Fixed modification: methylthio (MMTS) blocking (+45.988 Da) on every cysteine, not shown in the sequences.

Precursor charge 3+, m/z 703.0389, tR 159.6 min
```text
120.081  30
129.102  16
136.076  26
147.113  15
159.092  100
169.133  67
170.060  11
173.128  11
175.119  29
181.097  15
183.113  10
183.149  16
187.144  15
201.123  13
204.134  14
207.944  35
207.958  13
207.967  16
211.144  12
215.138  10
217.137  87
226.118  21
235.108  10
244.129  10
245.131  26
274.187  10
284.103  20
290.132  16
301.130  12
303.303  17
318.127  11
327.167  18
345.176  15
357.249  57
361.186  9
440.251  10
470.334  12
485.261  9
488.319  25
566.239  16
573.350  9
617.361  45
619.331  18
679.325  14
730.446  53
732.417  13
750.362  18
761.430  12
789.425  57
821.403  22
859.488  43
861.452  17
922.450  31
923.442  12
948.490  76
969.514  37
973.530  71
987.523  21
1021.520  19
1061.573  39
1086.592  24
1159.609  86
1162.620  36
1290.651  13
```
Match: RVLGFSEPTVVTAALNCVGK
Confidence: 0.99
Mods: only the fixed ones | Theoretical neutral mass: 2106.0966 Da | Explained intensity: 24% | Backbone bonds with an ion: 11 of 19 | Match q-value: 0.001 | Source protein: U4/U6 small nuclear ribonucleoprotein Prp3 (Prpf3, Q922U1) | Protein's organism: Mus musculus | Residues whose order the peaks leave open: R1-F5, S6-E7, P8-T9, N16-V18
Marked peaks: [(120.081, "b2-NH3^2"), (129.102, "y1-H2O"), (147.113, "y1"), (204.134, "y2"), (226.118, "TAA-H2O internal"), (244.129, "TAA internal"), (485.261, "b9-H2O^2"), (566.239, "y5"), (573.350, "b5"), (679.325, "y6"), (750.362, "y7"), (761.430, "a7"), (789.425, "b7"), (821.403, "y8"), (922.450, "y9"), (969.514, "b9-H2O"), (987.523, "b9"), (1021.520, "y10"), (1086.592, "b10")]
Apparently also in the isolation window: IMWNELETLVR [z=2] - y1 175.119, b2 245.131, y2 274.187, y4 488.319, y5 617.361, y6 730.446, y7 859.488, y8 973.530, y9 1159.609, y10 1290.651

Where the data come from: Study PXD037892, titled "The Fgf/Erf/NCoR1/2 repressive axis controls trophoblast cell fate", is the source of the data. Taxon: Mus musculus. Experimental condition: strain: TSGFP trophoblast stem cell line; material: trophoblast stem cells; genotype: Tbl1x-3xFlag overexpression; treatment: PD0325901; dose: 3 µM; extract: anti-FLAG co-immunoprecipitation of nuclear extract, on-bead digest; method: Q Exactive HF. The protein sample was treated with trypsin for digestion. Which fragmentation method? HCD.